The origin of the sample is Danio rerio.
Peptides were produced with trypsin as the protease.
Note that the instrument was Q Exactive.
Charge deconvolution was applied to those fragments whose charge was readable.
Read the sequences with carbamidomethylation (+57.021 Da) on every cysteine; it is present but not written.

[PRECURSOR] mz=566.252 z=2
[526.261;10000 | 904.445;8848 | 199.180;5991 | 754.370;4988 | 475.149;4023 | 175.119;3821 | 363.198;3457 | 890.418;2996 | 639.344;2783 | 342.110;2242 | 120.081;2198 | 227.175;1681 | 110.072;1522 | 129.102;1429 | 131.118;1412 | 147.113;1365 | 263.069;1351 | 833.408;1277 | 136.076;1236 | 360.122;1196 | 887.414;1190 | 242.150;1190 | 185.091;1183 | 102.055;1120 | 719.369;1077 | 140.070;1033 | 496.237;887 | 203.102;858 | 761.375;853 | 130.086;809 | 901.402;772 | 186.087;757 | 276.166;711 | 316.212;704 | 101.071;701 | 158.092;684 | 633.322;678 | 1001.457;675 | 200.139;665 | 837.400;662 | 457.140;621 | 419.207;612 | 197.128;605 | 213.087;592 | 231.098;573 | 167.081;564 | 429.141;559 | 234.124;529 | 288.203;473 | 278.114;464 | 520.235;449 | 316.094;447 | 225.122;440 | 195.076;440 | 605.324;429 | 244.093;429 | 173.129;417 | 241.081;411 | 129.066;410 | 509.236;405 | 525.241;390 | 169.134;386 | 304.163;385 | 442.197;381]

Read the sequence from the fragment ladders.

The precursor m/z of 566.252 at charge 2+ translates to a neutral mass of 1130.489 Da.

Starting from water plus a proton (19.018), the y series reads from the C-terminus:
y1 175.119: +156.101 = R
y2 276.166: +101.047 = T
y3 363.198: +87.032 = S
y4 526.261: +163.063 = Y
y5 639.344: +113.083 = L/I
y6 754.370: +115.026 = D
y7 901.402: +147.032 = M(+15.99)
Going from the last y ion to the whole peptide (MH+): 230.09 = a gap, perhaps E + T, or M + V

Partial sequence: [gap 230.09]M(ox)DLYSTR. Any L could be I.

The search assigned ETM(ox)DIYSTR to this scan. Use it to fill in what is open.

- ET: calculated 230.090, observed 230.09
Its calculated mass is 1130.491 Da, and the precursor gives 1130.489.

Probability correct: 99%
Fragment annotation: 102.055 -> a1 | 136.076 -> immonium Y | 158.092 -> y1-NH3 | 175.119 -> y1 | 203.102 -> a2 | 213.087 -> b2-H2O | 231.098 -> b2 | 263.069 -> M(ox)D internal | 276.166 -> y2 | 360.122 -> b3-H2O | 363.198 -> y3 | 442.197 -> y7-H2O 2+ | 475.149 -> b4-H2O | 509.236 -> y4-NH3 | 526.261 -> y4 | 639.344 -> y5 | 754.370 -> y6 | 901.402 -> y7